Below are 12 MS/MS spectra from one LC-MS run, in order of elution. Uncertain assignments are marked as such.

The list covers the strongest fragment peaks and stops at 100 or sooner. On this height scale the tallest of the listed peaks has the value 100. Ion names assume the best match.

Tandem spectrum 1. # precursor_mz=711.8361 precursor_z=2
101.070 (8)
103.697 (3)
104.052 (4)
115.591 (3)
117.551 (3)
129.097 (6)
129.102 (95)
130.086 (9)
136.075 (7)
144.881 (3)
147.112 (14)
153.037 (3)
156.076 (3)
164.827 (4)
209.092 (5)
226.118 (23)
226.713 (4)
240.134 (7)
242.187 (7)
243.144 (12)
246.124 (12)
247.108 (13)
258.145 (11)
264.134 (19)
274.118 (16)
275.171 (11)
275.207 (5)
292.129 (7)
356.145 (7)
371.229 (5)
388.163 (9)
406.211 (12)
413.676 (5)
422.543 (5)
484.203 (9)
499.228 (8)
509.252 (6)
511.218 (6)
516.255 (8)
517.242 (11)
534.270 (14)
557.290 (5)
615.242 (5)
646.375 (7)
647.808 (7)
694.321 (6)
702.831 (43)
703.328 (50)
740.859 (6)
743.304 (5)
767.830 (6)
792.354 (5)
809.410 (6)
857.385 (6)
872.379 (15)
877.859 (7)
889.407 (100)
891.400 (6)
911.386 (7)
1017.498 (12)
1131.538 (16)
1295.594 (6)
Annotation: {"y1": 147.112, "y2": 275.171, "y3": 406.211, "y6": 792.354, "y8": 1017.498, "y8++": 509.252, "y9": 1131.538, "y10++": 647.808, "b2": 292.129, "b4": 534.270, "b7": 889.407, "y1-H2O": 129.102, "y1-NH3": 130.086, "y2-NH3": 258.145, "b2-H2O": 274.118, "b3-H2O": 388.163, "b4-H2O": 516.255, "b4-NH3": 517.242, "b7-NH3": 872.379, "a1": 101.070, "a2": 264.134, "p-H2O++": 702.831, "p-NH3++": 703.328, "internal-NK": 243.144, "internal-PE[+14.0157]D": 356.145, "internal-PE[+14.0157]DQ": 484.203, "internal-PE[+14.0157]DQM": 615.242, "internal-PE[+14.0157]DQMQ": 743.304, "imm M": 104.052, "imm Y": 136.075}
Suggested sequence: QYNKPE[+14.0157]DQMQK, likely / QYNKPED[+14.0157]QMQK, unlikely
Protein match: Membrane protein insertase YidC (yidC, A0A2D3L8E2) | Protein positions: 419-429 | Organism: Prevotella intermedia

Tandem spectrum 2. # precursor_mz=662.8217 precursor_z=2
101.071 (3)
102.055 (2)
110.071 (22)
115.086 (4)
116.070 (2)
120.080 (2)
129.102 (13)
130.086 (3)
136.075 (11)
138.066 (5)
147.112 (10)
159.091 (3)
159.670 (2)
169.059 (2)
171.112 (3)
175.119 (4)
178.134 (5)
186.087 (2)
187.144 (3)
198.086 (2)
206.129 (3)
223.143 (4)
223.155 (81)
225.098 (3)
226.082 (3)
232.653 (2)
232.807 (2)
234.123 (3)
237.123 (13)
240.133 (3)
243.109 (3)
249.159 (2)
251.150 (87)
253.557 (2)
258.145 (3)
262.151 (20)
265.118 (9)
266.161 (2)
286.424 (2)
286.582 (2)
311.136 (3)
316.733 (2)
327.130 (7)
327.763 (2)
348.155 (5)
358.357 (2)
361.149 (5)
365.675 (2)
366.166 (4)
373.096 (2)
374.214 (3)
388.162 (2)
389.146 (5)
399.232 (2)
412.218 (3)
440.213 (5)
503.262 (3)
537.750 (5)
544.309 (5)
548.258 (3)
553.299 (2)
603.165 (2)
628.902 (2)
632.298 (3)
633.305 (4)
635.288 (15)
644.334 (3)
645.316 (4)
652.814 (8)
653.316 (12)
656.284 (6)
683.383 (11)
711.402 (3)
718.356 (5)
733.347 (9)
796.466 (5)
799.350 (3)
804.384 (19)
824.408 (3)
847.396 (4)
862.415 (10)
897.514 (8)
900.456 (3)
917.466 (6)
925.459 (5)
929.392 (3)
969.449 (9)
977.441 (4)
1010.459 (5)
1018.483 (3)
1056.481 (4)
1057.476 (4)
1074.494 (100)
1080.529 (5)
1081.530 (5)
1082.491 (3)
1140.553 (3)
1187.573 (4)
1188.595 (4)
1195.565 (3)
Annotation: {"y1": 147.112, "y4": 548.258, "y5": 635.288, "y7": 862.415, "y8": 977.441, "y9": 1074.494, "y9++": 537.750, "y10": 1187.573, "b2": 251.150, "y1-H2O": 129.102, "y1-NH3": 130.086, "y2-H2O": 258.145, "y9-H2O": 1056.481, "y9-NH3": 1057.476, "a2": 223.155, "internal-PDN": 327.130, "internal-LPDN": 440.213, "imm E": 102.055, "imm H": 110.071}
Suggested sequence: HLPDNISE[+14.0157]EEK, possible / HLPDNISEE[+14.0157]EK, possible
Protein match: tRNA-2-methylthio-N(6)-dimethylallyladenosine synthase (miaB, A0A2D3LI31) | Protein positions: 371-381 | Organism: Prevotella intermedia

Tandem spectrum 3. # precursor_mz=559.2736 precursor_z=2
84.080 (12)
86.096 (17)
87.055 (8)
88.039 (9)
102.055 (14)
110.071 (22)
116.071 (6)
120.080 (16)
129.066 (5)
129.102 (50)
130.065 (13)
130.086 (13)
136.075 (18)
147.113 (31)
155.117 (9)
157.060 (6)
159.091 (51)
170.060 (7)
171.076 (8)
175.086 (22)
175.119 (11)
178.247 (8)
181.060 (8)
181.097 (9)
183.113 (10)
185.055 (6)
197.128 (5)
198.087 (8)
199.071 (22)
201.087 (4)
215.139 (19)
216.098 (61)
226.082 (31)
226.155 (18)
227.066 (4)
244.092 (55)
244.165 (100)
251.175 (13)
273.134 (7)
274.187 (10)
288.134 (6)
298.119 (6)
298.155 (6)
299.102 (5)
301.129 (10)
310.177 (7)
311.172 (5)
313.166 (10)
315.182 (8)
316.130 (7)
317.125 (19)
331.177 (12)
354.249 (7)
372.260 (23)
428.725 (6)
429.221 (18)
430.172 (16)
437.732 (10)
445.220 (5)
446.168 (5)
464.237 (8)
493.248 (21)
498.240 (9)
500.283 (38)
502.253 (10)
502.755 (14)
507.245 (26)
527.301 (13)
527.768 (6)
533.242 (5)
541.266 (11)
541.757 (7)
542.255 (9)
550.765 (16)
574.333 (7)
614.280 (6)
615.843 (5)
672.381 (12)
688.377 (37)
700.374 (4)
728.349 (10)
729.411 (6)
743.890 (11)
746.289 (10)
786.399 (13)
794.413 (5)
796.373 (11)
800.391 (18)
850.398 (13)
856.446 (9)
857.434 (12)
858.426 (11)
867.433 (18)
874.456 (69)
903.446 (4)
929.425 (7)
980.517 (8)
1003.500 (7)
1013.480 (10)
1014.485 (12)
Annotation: {"y1": 147.113, "y2": 244.165, "y3": 372.260, "y4": 574.333, "y5": 688.377, "y6": 874.456, "y6++": 437.732, "y7": 1003.500, "y7++": 502.253, "b2": 244.092, "b3": 430.172, "b5": 746.289, "y1-H2O": 129.102, "y1-NH3": 130.086, "y2-H2O": 226.155, "y3-H2O": 354.249, "y6-NH3": 857.434, "y6-NH3++": 429.221, "y7-H2O++": 493.248, "b2-H2O": 226.082, "b2-NH3": 227.066, "a1": 87.055, "a2": 216.098, "p-NH3++": 550.765, "internal-WN-CO": 273.134, "internal-EW-CO": 288.134, "internal-EW-H2O": 298.119, "internal-WN": 301.129, "internal-EW": 316.130, "internal-NW[+15.9949]": 317.125, "internal-W[+15.9949]K": 331.177, "internal-NW[+15.9949]K": 445.220, "imm K-NH3": 84.080, "imm E": 102.055, "imm W": 159.091}
Suggested sequence: NEWNW[+15.9949]KPK, likely

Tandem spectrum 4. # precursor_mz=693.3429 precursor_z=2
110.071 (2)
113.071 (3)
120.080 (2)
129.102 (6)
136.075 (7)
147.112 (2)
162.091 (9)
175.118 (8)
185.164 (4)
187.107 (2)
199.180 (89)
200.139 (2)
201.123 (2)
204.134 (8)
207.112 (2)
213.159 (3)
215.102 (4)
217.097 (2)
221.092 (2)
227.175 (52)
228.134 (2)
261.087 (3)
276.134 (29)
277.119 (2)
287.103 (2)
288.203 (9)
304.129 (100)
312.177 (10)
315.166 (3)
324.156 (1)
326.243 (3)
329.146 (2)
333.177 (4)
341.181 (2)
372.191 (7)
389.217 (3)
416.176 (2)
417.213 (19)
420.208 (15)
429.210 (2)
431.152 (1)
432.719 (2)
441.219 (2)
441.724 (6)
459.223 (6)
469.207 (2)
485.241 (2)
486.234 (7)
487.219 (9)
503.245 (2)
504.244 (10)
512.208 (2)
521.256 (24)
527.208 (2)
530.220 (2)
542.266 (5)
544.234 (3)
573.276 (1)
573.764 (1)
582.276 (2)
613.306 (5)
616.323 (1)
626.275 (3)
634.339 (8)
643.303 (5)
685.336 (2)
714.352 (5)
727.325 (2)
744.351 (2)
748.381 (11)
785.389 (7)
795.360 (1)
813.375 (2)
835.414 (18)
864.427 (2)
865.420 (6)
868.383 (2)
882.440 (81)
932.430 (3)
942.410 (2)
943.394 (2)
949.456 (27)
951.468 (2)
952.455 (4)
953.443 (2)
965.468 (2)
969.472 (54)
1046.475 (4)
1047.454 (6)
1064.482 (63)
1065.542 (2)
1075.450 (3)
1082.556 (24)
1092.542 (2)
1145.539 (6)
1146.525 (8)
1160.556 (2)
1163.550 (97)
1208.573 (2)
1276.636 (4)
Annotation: {"y1": 175.118, "y2": 312.177, "y3": 441.219, "y4": 542.266, "y5": 613.306, "y6": 714.352, "y7": 785.389, "y8": 882.440, "y8++": 441.724, "y9": 969.472, "y9++": 485.241, "y10": 1082.556, "b2": 304.129, "b3": 417.213, "b4": 504.244, "y8-H2O": 864.427, "y8-NH3": 865.420, "y8-H2O++": 432.719, "y9-H2O": 951.468, "y9-NH3": 952.455, "b2-NH3": 287.103, "b4-H2O": 486.234, "b4-NH3": 487.219, "a1": 162.091, "a2": 276.134, "a3": 389.217, "internal-NI-CO": 200.139, "internal-IS": 201.123, "internal-NI": 228.134, "internal-NIS": 315.166, "internal-PATA": 341.181, "imm H": 110.071, "imm Y": 136.075}
Suggested sequence: [+26.0157]-YNISPATATEHR, likely

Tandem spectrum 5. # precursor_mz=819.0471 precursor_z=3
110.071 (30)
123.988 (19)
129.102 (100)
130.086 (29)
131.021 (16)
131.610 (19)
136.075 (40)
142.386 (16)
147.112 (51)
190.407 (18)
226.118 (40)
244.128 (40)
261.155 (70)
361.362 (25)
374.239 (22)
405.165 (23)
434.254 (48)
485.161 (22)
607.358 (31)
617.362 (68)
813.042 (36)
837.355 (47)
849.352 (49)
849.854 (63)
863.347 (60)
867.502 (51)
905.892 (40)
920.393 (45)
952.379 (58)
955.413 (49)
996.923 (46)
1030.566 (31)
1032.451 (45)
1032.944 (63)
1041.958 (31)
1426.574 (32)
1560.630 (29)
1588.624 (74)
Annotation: {"y1": 147.112, "y2": 261.155, "y3": 374.239, "y6": 617.362, "y8": 867.502, "y8++": 434.254, "y9": 1030.566, "b7": 837.355, "b8": 952.379, "b16": 1588.624, "b17++": 863.347, "b19++": 955.413, "y1-H2O": 129.102, "y1-NH3": 130.086, "y2-NH3": 244.128, "b20-H2O++": 996.923, "b21-H2O++": 1032.451, "b21-NH3++": 1032.944, "a16": 1560.630, "p-H2O+++": 813.042, "imm H": 110.071, "imm Y": 136.075}
Suggested sequence: MGYDRDVN[+0.9840]GGSGASGYHIATALNK, probable
Elemental formula: C103H159N31O37S

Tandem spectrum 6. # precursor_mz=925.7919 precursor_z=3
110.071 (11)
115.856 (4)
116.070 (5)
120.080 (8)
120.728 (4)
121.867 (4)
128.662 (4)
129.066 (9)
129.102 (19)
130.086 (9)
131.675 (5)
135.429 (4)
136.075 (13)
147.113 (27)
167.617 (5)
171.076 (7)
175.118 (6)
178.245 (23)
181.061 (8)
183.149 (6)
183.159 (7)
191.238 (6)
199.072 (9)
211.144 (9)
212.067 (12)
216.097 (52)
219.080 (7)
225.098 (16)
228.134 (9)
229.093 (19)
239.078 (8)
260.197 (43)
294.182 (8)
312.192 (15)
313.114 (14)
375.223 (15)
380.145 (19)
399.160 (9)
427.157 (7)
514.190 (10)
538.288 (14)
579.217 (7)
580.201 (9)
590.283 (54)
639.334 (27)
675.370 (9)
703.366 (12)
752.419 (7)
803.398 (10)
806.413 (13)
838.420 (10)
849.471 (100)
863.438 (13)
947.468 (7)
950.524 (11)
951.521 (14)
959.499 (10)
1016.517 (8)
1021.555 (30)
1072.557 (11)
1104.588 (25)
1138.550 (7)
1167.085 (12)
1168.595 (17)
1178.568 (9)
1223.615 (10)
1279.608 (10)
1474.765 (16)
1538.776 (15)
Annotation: {"y1": 147.113, "y2": 260.197, "y3": 375.223, "y4": 538.288, "y5": 639.334, "y6": 752.419, "y7": 849.471, "y8": 950.524, "y9": 1021.555, "y10": 1168.595, "y14": 1538.776, "y15++": 838.420, "y19++": 1072.557, "y22++": 1223.615, "b2": 216.097, "y1-H2O": 129.102, "y1-NH3": 130.086, "y10-CH4SO": 1104.588, "b2-NH3": 199.072, "b3-NH3": 313.114, "b4-NH3": 427.157, "b5-NH3": 514.190, "internal-PL-CO": 183.149, "internal-PL": 211.144, "internal-M[+15.9949]A": 219.080, "internal-LN": 228.134, "internal-NN": 229.093, "internal-TPL-H2O": 294.182, "internal-TPL": 312.192, "internal-TYD": 380.145, "internal-PLTYD": 590.283, "internal-PLTYDI": 703.366, "imm H": 110.071, "imm Y": 136.075}
Suggested sequence: TNNNSTLNLQHGGE[+14.0157]IM[+15.9949]ATPLTYDIK, probable
Elemental formula: C118H191N33O42S

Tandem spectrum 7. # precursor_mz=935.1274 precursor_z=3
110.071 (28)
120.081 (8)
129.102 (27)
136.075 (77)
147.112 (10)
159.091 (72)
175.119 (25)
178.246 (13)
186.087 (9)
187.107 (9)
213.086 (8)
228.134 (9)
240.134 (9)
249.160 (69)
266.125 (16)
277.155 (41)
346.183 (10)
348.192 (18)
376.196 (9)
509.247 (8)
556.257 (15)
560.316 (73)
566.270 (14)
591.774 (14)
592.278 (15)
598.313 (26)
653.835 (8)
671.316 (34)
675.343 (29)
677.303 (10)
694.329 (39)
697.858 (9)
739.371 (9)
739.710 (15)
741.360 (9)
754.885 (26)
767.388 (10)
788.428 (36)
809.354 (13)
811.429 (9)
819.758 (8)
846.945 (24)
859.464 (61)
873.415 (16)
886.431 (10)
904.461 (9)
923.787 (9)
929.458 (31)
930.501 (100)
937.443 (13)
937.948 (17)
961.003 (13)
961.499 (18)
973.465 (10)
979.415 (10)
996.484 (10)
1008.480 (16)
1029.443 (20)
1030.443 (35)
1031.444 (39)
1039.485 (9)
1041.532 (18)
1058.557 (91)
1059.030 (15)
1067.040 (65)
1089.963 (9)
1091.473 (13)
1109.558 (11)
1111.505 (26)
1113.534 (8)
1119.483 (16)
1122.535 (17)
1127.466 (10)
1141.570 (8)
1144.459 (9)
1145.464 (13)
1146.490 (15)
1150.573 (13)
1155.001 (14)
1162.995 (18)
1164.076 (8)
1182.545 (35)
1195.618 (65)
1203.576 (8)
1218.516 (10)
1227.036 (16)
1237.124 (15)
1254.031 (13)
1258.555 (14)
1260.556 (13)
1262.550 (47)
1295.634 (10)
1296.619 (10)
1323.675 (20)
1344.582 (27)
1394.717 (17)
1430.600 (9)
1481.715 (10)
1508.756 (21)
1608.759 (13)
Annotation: {"y1": 175.119, "y3": 376.196, "y5": 560.316, "y6": 675.343, "y7": 788.428, "y8": 859.464, "y9": 930.501, "y10": 1058.557, "y11": 1195.618, "y11++": 598.313, "y12": 1323.675, "y13": 1394.717, "y13++": 697.858, "y14": 1508.756, "y14++": 754.885, "y15++": 811.429, "y16++": 846.945, "y17++": 904.461, "y18++": 961.003, "y20++": 1067.040, "y23++": 1237.124, "b6": 671.316, "b9": 996.484, "b10": 1111.505, "b10++": 556.257, "b11": 1182.545, "b11++": 591.774, "b12": 1295.634, "b15": 1608.759, "b16++": 873.415, "b17++": 937.443, "b19++": 1008.480, "b21++": 1122.535, "y10-NH3": 1041.532, "y12-NH3++": 653.835, "y22-NH3++": 1164.076, "b21-H2O++": 1113.534, "p-NH3+++": 929.458, "internal-NA": 186.087, "internal-PD": 213.086, "internal-IN": 228.134, "internal-QH": 266.125, "imm H": 110.071, "imm W": 159.091, "b11++ isotope": 592.278, "b17++ isotope": 937.948, "y18++ isotope": 961.499}
Suggested sequence: SGWEKT[-18.0106]PDLDAINAQHQAALDALNSR, possible / SGWE[-18.0106]KTPDLDAINAQHQAALDALNSR, possible / S[-18.0106]GWEKTPDLDAINAQHQAALDALNSR, unlikely

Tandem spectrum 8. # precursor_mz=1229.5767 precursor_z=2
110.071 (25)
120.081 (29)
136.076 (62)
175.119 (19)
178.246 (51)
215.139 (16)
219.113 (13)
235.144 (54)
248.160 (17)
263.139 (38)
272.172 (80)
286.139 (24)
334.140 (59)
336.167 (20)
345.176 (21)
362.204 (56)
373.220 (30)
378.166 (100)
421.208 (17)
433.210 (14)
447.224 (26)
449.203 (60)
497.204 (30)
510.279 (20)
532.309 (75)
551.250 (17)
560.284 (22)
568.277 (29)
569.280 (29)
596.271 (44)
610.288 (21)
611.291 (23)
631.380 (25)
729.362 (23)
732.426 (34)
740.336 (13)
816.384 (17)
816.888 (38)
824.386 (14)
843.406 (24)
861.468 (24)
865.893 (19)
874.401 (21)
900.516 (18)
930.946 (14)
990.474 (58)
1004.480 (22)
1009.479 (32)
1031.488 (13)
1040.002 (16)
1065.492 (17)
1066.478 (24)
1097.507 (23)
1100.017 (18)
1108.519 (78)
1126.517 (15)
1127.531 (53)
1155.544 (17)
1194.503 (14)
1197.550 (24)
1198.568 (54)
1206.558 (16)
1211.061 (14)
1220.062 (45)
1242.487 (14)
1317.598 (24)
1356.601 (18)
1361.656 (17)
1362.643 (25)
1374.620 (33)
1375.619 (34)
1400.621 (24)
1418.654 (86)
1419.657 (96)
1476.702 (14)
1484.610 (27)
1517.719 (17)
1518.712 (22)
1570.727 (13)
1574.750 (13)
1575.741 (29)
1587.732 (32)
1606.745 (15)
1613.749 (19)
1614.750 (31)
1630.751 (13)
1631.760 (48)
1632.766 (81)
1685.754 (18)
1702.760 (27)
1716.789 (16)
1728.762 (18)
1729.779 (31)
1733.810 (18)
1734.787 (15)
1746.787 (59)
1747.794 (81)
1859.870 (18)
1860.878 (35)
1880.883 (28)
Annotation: {"y2": 248.160, "y3": 362.204, "y5": 532.309, "y6": 631.380, "y7": 732.426, "y8": 861.468, "y13": 1476.702, "y15": 1733.810, "y16": 1880.883, "y17++": 1009.479, "y19++": 1108.519, "b9": 1097.507, "b12": 1484.610, "y3-NH3": 345.176, "y14-H2O": 1587.732, "y15-NH3": 1716.789, "y19-NH3++": 1100.017, "b5-H2O": 560.284, "b10-H2O": 1194.503, "a2": 215.139, "internal-PTH": 336.167, "internal-PTHFQ": 611.291, "internal-PTHFQE": 740.336, "imm H": 110.071, "imm F": 120.081}
Suggested sequence: EIPTHFQEDDEE[+14.0157]IETVGINTK, possible / EIPTHFQEDDE[+14.0157]EIETVGINTK, possible

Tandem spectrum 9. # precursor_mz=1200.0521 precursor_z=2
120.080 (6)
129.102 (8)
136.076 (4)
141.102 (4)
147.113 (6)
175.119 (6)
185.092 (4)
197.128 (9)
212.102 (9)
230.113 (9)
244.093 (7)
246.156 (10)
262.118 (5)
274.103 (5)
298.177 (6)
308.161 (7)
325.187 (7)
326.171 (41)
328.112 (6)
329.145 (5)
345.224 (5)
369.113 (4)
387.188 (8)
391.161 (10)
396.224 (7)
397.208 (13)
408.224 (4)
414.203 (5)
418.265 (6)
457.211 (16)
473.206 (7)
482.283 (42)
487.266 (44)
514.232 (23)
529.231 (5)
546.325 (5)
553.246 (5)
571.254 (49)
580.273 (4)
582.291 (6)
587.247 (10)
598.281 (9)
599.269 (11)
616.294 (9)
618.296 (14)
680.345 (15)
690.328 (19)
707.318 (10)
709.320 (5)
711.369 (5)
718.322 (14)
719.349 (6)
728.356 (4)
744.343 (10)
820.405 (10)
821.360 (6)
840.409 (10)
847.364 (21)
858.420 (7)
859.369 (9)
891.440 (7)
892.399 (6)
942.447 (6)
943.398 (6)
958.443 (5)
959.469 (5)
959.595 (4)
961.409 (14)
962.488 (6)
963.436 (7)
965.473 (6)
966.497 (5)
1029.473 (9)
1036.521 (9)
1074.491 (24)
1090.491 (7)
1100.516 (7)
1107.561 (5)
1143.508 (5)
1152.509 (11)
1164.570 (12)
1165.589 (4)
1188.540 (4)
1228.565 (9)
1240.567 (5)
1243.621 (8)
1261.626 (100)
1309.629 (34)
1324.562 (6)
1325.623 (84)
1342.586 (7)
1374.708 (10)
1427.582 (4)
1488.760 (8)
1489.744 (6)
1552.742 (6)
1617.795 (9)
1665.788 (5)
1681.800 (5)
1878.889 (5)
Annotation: {"y1": 175.119, "y2": 246.156, "y3": 345.224, "y4": 482.283, "y6": 744.343, "y7": 859.369, "y8": 958.443, "y9": 1029.473, "y10": 1100.516, "y13": 1325.623, "y15": 1552.742, "y16": 1681.800, "b2": 197.128, "b3": 326.171, "b4": 457.211, "b5": 514.232, "b6": 571.254, "b7": 718.322, "b8": 847.364, "b9": 961.409, "b10": 1074.491, "b12": 1228.565, "y6-CH4SO": 680.345, "y9-CH4SO": 965.473, "y10-CH4SO": 1036.521, "y12-CH4SO": 1164.570, "y13-CH4SO": 1261.626, "y14-CH4SO": 1374.708, "y15-CH4SO": 1488.760, "y16-CH4SO": 1617.795, "y19-NH3++": 963.436, "b3-H2O": 308.161, "b6-H2O": 553.246, "b9-H2O": 943.398, "a3": 298.177, "a7": 690.328, "internal-EN": 244.093, "internal-GGF": 262.118, "internal-NLP": 325.187, "internal-FEN": 391.161, "imm F": 120.080}
Suggested sequence: [+26.0157]-LGEMGGFENLPGAAAVDM[+15.9949]DHVAR, probable

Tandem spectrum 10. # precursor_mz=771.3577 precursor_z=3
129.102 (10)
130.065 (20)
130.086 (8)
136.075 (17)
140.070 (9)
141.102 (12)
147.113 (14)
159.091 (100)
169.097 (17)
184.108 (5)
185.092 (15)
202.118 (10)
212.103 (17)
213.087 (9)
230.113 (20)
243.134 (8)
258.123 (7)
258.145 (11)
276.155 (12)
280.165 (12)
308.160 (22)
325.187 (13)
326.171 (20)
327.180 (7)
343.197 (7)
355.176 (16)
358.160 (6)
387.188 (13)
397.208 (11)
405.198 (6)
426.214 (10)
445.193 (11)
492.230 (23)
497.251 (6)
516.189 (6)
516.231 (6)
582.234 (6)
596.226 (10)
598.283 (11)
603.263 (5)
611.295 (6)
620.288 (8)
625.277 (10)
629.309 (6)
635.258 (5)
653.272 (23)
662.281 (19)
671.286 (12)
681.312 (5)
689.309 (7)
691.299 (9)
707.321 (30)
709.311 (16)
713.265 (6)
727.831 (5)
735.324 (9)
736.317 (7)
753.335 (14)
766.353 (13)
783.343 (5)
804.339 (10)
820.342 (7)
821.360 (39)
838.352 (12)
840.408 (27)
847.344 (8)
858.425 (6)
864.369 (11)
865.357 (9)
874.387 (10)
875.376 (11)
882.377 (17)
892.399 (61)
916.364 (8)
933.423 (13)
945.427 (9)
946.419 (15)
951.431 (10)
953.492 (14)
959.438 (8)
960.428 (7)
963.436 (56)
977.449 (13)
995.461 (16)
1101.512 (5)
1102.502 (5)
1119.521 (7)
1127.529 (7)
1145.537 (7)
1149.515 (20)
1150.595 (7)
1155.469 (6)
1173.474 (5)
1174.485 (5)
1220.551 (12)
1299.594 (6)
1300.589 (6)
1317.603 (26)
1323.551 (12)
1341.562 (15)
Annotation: {"y1": 147.113, "y2": 276.155, "y3": 405.198, "y4": 492.230, "y5": 620.288, "y6": 707.321, "y7": 821.360, "y8": 892.399, "y9": 963.436, "y10": 1149.515, "y11": 1220.551, "y12": 1317.603, "b2": 230.113, "b3": 343.197, "b7": 753.335, "b8": 882.377, "b9": 995.461, "y1-H2O": 129.102, "y1-NH3": 130.086, "y2-H2O": 258.145, "y3-H2O": 387.188, "y5-NH3": 603.263, "y6-H2O": 689.309, "y7-NH3": 804.339, "y8-H2O": 874.387, "y8-NH3": 875.376, "y9-H2O": 945.427, "y12-H2O": 1299.594, "y12-NH3": 1300.589, "b2-H2O": 212.103, "b2-NH3": 213.087, "b3-H2O": 325.187, "b3-NH3": 326.171, "b4-NH3": 397.208, "b7-H2O": 735.324, "b8-H2O": 864.369, "b8-NH3": 865.357, "b9-H2O": 977.449, "b11-H2O": 1145.537, "a2": 202.118, "internal-PA-CO": 141.102, "internal-PA": 169.097, "internal-IE": 243.134, "internal-AW": 258.123, "internal-PAW": 355.176, "internal-PAWA": 426.214, "internal-PAWAA": 497.251, "internal-PAWAAN": 611.295, "imm W": 159.091}
Suggested sequence: QTLASDIEIPAWAANSQSEEK with an aluminium ion in place of three protons (+23.958 Da) (unlocalised), probable

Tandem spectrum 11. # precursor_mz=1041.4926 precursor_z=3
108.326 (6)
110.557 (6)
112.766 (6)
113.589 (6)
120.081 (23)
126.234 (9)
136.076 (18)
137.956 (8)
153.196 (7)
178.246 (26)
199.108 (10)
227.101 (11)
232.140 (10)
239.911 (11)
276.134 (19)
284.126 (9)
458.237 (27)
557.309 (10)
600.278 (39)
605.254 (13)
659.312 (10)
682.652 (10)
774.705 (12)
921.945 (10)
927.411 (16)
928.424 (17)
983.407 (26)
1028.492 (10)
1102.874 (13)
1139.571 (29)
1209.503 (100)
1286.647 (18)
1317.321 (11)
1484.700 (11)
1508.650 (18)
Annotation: {"y2": 232.140, "y4": 458.237, "y5": 557.309, "y8": 983.407, "y10": 1209.503, "y10++": 605.254, "y13": 1508.650, "b5": 600.278, "b8": 927.411, "b10": 1139.571, "b11": 1286.647, "b13-NH3": 1484.700, "internal-PT": 199.108, "internal-PE": 227.101, "internal-FQ": 276.134, "internal-PEG": 284.126, "imm F": 120.081, "imm Y": 136.076}
Suggested sequence: YEGHIPTEIVFQSIDALPEGFC[+119.0041]VPEGR, possible

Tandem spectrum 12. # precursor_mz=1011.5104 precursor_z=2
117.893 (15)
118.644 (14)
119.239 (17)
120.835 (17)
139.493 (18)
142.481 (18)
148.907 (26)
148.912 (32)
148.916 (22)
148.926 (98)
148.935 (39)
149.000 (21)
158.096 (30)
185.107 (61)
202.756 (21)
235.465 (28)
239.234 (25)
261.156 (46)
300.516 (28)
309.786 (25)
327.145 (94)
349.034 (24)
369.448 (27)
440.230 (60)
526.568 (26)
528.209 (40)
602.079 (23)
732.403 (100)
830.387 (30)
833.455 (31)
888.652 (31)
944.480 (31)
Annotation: {"y2": 261.156, "y6": 732.403, "y7": 833.455, "b2": 327.145, "b3": 440.230, "b6": 830.387, "a1": 185.107}
Suggested sequence: [+26.0157]-WNLFDQIVM[+15.9949]TPNFLNK, possible

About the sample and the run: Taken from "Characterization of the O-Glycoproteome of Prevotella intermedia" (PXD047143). The material is from Prevotella intermedia ATCC 25611 = DSM 20706. Proteins were cut into peptides with trypsin. Spectra were acquired on Orbitrap Fusion Lumos.